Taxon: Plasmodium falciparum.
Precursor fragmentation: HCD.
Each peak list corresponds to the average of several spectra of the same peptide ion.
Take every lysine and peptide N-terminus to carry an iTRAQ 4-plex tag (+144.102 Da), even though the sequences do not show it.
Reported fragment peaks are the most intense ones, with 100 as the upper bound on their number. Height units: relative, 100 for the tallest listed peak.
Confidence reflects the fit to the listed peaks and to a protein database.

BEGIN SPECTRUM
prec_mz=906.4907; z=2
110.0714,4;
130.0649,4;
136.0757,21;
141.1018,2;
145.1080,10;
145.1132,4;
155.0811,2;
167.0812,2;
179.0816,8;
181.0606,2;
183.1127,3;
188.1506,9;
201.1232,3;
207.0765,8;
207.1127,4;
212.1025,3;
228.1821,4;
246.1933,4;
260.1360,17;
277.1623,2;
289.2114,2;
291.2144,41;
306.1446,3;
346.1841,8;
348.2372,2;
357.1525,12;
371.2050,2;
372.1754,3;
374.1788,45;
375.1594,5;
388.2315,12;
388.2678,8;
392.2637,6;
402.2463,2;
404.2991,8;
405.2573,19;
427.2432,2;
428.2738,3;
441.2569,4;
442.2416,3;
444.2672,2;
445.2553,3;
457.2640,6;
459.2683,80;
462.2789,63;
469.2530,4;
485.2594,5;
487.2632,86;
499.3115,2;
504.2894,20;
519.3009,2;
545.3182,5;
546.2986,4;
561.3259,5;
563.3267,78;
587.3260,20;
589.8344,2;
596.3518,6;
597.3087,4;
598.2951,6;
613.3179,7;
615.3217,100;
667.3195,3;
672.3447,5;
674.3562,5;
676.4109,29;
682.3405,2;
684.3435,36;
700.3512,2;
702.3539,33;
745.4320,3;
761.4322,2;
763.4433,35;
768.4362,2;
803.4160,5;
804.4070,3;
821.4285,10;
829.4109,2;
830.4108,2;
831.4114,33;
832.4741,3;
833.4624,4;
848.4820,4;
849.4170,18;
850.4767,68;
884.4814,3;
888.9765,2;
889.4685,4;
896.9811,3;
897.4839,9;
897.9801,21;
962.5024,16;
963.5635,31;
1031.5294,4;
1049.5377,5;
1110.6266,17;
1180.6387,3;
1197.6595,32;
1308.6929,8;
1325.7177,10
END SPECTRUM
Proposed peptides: {"DNLQSFLSSLTGNK": "99%"}
Matched intensity: 81%
Stretches of unproven order: none
Marked peaks: 291.2144 (y1+); 405.2573 (y2+); 462.2789 (y3+); 563.3267 (y4+); 676.4109 (y5+); 763.4433 (y6+); 850.4767 (y7+); 963.5635 (y8+); 1110.6266 (y9+); 1197.6595 (y10+); 1325.7177 (y11+); 260.1360 (b1+); 374.1788 (b2+); 487.2632 (b3+); 615.3217 (b4+); 702.3539 (b5+); 849.4170 (b6+); 962.5024 (b7+); 1049.5377 (b8+); 388.2315 (y2-NH3+); 444.2672 (y3-H2O+); 445.2553 (y3-NH3+); 545.3182 (y4-H2O+); 546.2986 (y4-NH3+); 745.4320 (y6-H2O+); 1180.6387 (y10-NH3+); 1308.6929 (y11-NH3+); 357.1525 (b2-NH3+); 469.2530 (b3-H2O+); 597.3087 (b4-H2O+); 598.2951 (b4-NH3+); 684.3435 (b5-H2O+); 831.4114 (b6-H2O+); 1031.5294 (b8-H2O+); 346.1841 (a2+); 459.2683 (a3+); 587.3260 (a4+); 674.3562 (a5+); 821.4285 (a6+); 897.4839 (parent-H2O++); 897.9801 (parent-NH3++); 183.1127 (int LS-H2O); 201.1232 (int LS); 145.1080 (tag ion)